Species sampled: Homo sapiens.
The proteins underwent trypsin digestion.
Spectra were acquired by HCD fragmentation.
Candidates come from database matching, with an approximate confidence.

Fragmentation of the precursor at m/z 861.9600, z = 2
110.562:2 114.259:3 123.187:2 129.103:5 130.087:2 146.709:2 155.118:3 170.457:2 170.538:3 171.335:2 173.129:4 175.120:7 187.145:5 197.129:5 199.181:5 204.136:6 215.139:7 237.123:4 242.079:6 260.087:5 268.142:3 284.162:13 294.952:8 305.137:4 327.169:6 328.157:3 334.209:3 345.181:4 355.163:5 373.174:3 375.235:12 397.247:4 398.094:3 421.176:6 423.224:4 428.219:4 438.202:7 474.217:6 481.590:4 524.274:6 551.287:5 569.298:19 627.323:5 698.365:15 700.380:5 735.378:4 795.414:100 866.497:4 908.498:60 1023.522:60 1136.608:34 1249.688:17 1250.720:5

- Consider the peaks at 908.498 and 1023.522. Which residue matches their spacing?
  The spacing comes out at 115.024. That corresponds to aspartate (D), residue mass 115.027.

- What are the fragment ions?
    175.120 y1
  375.235 y3
  698.365 y6
  795.414 y7
  908.498 y8
  1023.522 y9
  1136.608 y10
  1249.688 y11
  260.087 b3
  373.174 b4
  474.217 b5
  700.380 b7
  242.079 b3-18
  355.163 b4-18
  569.298 b6-18
  187.145 int(LT-28)
  197.129 int(LT-18)
  215.139 int(LT)

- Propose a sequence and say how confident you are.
  1) GN[Deamidated]SLTLIDLPGHESLR | 99%

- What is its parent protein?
  Signal recognition particle receptor subunit beta (SRPRB, Q9Y5M8), residues 110 to 125.

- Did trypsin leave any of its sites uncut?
  Count: 0.

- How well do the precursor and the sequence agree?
  We calculate m/z 861.9547, so the error is +6.2 ppm.